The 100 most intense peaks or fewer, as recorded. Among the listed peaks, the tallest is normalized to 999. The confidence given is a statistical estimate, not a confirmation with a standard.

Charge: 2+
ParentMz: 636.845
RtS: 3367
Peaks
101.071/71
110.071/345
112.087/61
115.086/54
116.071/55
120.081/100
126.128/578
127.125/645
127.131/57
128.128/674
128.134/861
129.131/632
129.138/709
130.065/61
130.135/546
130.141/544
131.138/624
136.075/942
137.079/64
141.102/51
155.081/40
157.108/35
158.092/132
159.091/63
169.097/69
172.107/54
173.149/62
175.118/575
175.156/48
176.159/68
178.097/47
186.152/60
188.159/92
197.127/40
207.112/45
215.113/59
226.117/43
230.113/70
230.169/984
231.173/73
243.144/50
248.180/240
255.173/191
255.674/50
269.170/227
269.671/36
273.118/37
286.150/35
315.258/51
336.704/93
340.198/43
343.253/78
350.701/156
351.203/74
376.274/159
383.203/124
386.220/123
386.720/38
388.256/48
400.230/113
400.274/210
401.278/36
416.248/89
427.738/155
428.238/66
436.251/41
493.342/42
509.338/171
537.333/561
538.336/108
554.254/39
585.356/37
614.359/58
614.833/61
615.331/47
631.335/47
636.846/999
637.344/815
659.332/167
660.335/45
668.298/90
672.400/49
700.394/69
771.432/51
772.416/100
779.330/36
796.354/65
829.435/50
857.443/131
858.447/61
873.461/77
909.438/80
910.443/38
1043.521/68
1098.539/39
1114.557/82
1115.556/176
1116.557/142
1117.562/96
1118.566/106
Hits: {"[+229.1629]-WGGELTPAGR": "very strong"}
Modified residues: a TMT 6/10/11-plex tag on the N-terminus
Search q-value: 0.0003
From protein: Inositol hexakisphosphate and diphosphoinositol-pentakisphosphate kinase 2 (Ppip5k2, Q6ZQB6)
Organism: Mus musculus
Order not fixed by the main ion series: G2-E4, P7-G9
Annotation: prec^2 636.846 | intact tag 230.169 | tag reporter 128.134 | prec^2+i 637.344 | tag reporter 129.138 | tag reporter 128.128 | tag reporter 127.125 | tag reporter 129.131 | tag reporter 131.138 | tag reporter 126.128 | y1 175.118 | tag reporter 130.135 | tag reporter 130.141 | b4 659.332 | y1-NH3 158.092 | y9 857.443 | y4-NH3 383.203 | y4 400.230 | b5 772.416 | b1 416.248 | b6 873.461 | intact tag+i 231.173 | Imm-W 159.091 | Imm-R-NH3 112.087 | y9+i 858.447 | y2-NH3 215.113 | y6 614.359 | tag reporter 127.131 | a1 388.256 | a4 631.335 | b4+i 660.335 | y1-H2O 157.108 | y3-NH3 286.150

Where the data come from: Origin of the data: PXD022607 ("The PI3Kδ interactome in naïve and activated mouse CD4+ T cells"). Sample origin: Mus musculus. Experimental condition: material: CD4+ T cell blasts; extract: streptavidin affinity purification; mixed: p110δ-AviTag vs control pull-down, unstimulated vs TCR-stimulated. Digestion protease: trypsin. The instrument was Q Exactive Plus, and the fragmentation method was HCD.